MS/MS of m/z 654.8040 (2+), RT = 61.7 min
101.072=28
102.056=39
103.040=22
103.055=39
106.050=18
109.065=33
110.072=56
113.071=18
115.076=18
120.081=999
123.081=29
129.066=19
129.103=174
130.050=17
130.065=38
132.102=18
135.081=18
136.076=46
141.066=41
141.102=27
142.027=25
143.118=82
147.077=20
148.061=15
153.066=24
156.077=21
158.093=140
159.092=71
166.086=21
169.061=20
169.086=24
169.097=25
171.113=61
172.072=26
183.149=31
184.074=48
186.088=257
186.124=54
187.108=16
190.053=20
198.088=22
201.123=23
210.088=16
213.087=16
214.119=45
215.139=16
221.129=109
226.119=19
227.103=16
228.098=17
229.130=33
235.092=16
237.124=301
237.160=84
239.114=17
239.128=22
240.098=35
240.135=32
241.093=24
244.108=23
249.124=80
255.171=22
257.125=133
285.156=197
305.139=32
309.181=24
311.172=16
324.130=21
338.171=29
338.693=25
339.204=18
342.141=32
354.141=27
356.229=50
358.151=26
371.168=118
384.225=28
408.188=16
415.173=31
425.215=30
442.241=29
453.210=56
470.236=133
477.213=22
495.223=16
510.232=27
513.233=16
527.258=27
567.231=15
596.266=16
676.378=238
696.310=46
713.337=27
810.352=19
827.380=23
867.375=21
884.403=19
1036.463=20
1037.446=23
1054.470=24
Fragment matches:
ion	m/z
y2	237.124
y3	338.171
y6	596.266
b2	186.088
b3	257.125
b4	371.168
b5	470.236
b6	527.258
b7	713.337
b8	827.380
b9	884.403
b2-NH3	169.061
b3-H2O	239.114
b3-NH3	240.098
b4-NH3	354.141
b5-NH3	453.210
b6-NH3	510.232
b7-NH3	696.310
b8-NH3	810.352
b9-NH3	867.375
b11-H2O	1054.470
a2	158.093
a3	229.130
a5	442.241
NG internal	172.072
NV-CO internal	186.124
NV internal	214.119
TF-CO internal	221.129
GW internal	244.108
TF internal	249.124
ANV internal	285.156
GWN internal	358.151
GWNG internal	415.173
Imm-F	120.081
Imm-W	159.092
Best match: NAANVGWNGSTFA
Certainty: very strong
Lower-ranked matches: none in contention
Theoretical neutral mass: 1307.5895 Da
Intensity explained: 60%
Protein: Macrophage migration inhibitory factor (Mif, P34884)
Residues: 103-115
Organism: Mus musculus
Neutral mass: 1307.593 Da
Residues whose order the peaks leave open: N1-A2, F12-A13

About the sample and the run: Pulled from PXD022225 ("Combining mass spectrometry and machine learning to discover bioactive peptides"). The sample under study is from Mus musculus. Experimental condition: material: brain; strain: C57BL/KS; genotype: Lepr db/+; health: lean control; time: age 15 weeks. No enzymatic digestion preceded the measurement of these peptides. The technique used to fragment the peptides was HCD.